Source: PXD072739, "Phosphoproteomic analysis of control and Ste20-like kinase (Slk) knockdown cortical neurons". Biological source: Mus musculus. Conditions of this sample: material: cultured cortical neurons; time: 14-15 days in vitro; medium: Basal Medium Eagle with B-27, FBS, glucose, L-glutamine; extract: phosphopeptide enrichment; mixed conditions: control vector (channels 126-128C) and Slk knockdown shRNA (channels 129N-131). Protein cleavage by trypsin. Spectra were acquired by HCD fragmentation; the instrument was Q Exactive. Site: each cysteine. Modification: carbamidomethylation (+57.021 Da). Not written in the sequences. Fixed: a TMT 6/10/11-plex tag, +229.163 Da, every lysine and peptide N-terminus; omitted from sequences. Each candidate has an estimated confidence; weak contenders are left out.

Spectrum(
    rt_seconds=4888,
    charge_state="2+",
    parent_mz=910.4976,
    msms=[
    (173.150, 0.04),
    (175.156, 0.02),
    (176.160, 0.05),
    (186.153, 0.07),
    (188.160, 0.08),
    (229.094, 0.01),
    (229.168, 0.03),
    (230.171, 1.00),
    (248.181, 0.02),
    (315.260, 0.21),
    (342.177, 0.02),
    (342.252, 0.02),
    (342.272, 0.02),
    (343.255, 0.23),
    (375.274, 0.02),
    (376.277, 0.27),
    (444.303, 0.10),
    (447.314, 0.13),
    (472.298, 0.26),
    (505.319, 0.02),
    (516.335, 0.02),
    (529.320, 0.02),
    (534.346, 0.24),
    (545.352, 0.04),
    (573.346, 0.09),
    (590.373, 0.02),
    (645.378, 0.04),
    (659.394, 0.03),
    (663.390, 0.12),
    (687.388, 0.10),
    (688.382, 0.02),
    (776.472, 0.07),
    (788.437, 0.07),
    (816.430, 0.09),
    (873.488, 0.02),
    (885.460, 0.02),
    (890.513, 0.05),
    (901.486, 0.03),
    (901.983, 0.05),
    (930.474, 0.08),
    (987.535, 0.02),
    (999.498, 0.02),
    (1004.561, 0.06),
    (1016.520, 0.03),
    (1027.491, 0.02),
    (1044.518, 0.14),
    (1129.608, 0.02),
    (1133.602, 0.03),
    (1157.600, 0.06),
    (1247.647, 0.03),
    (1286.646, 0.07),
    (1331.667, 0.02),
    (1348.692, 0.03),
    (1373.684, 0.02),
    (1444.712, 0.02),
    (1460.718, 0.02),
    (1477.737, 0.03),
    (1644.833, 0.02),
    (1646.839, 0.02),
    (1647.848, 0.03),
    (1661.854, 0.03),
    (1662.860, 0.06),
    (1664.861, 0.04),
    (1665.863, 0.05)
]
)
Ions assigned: internal-NN 229.094, tag ion 230.171, a1 315.260, internal-NNL 342.177, b1 343.255, y1 376.277, a2 444.303, y2 447.314, b2 472.298, y3-H2O 516.335, y3 534.346, a3 545.352, b3 573.346, y4-H2O 645.378, a4 659.394, y4 663.390, b4 687.388, y5 776.472, a5 788.437, b5 816.430, y6-NH3 873.488, y6 890.513, precursor-H2O^2 901.486, precursor-NH3^2 901.983, b6 930.474, y7-NH3 987.535, y7 1004.561, a7 1016.520, b7-NH3 1027.491, b7 1044.518, a8 1129.608, y8 1133.602, b8 1157.600, y9 1247.647, b9 1286.646, y10-NH3 1331.667, y10 1348.692, b10 1373.684, b11 1444.712, y11-NH3 1460.718, y11 1477.737
Hits:
1. IETNENNLESAK (secure, 99%)
Calculated mass: 1818.9729 Da
Cleavages seen: 11 of 11
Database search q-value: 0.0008
Precursor neutral mass: 1818.981 Da
Stretches of unproven order: none